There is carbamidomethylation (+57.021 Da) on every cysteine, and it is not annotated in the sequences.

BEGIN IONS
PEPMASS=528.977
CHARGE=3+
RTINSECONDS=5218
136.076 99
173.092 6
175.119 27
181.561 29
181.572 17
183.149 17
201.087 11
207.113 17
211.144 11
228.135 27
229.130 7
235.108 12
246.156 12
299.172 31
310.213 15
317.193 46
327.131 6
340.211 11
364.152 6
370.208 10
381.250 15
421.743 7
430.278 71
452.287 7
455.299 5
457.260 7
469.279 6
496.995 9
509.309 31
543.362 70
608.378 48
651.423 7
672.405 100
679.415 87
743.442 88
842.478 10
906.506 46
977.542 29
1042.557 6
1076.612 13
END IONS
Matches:
- GK(+42.01)APIVAYAELIAAR - high
- (+42.01)-GKAPIVAYAELIAAR - very low
Modified residues: acetylation on K2; Elemental formula: C73H121N19O20; Matched intensity: 92%; Cleavages seen: 12 of 14; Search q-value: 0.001; From protein: Glutamate--tRNA ligase, cytoplasmic (GUS1, P46655); Residues: 9-23; Taxon: Saccharomyces cerevisiae; Measured neutral mass: 1583.909 Da
Peak assignments (best match):
136.08 imm. Y
173.09 internal AE-CO
175.12 y1
183.15 internal PI-CO
201.09 internal AE
207.11 internal AY-CO
211.14 internal PI
228.14 b2
229.13 y2-NH3
235.11 internal AY
246.16 y2
299.17 b3
310.21 internal PIV
317.19 y3
340.21 b7(2+)
364.15 internal YAE
381.25 internal APIV
421.74 b8(2+)
430.28 y4
452.29 internal K(+42.01)API
457.26 b9(2+)
509.31 b5
543.36 y5
608.38 b6
651.42 a7
672.41 y6
679.42 b7
743.44 y7
842.48 b8
906.51 y8
977.54 y9
1042.56 b10
1076.61 y10

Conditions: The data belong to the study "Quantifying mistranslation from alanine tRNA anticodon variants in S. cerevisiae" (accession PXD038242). Taxonomy: Saccharomyces cerevisiae. Sample conditions: material: cells; medium: medium lacking leucine and uracil. Proteins were cut into peptides with trypsin. The mass spectrometer used was Orbitrap Eclipse, with HCD as the fragmentation method.